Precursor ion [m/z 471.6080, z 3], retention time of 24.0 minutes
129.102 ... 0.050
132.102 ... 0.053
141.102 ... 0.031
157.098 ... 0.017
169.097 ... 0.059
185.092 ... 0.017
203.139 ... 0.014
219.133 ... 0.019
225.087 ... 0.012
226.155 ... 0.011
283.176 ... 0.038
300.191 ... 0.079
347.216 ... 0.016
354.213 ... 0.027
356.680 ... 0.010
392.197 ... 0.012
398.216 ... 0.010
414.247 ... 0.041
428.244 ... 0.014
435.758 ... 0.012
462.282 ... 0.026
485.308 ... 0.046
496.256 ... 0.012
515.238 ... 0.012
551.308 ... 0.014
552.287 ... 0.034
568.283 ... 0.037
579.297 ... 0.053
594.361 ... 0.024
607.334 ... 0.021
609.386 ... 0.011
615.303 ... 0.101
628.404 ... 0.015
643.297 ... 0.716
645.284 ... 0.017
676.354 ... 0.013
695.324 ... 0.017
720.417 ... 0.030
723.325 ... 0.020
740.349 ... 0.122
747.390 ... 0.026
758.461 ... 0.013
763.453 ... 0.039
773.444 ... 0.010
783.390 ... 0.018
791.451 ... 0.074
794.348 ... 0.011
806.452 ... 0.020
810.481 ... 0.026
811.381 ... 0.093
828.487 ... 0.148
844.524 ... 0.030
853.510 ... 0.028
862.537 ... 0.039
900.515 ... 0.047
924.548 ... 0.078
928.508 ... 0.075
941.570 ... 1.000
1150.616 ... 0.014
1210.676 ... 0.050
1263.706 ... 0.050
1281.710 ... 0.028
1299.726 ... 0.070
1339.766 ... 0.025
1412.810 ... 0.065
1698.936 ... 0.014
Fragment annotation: 132.102 is y1 | 203.139 is y2 | 485.308 is y5 | 1299.726 is y13 | 720.417 is b7 | 791.451 is b8 | 928.508 is b9 | 1210.676 is b12 | 1281.710 is b13 | 773.444 is b8-H2O | 1263.706 is b13-H2O | 763.453 is a8 | 900.515 is a9 | 1412.810 is parent
Top candidate: LPRAPGQAHPGKAL [probable]
Theoretical neutral mass: 1411.8048 Da | Share of listed intensity explained: 16% | Bond coverage: 6 of 13 | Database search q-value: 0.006 | From protein: Putative ATP-dependent DNA helicase DDX12 (DDX12P, Q92771) | Residues: 838-851 | Precursor neutral mass: 1411.802 Da

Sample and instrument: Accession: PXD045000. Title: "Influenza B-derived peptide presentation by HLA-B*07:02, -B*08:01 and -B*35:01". Biological source: Homo sapiens. Conditions of this sample: strain: C1R.B*07:02; material: B-lymphoblastoid cells; genotype: transfected with HLA-B*07:02; treatment: uninfected; extract: HLA class I peptides immunopurified with W6/32 antibody; fraction: pool 1. The peptides were not produced by a protease digestion step. Measured on Q Exactive.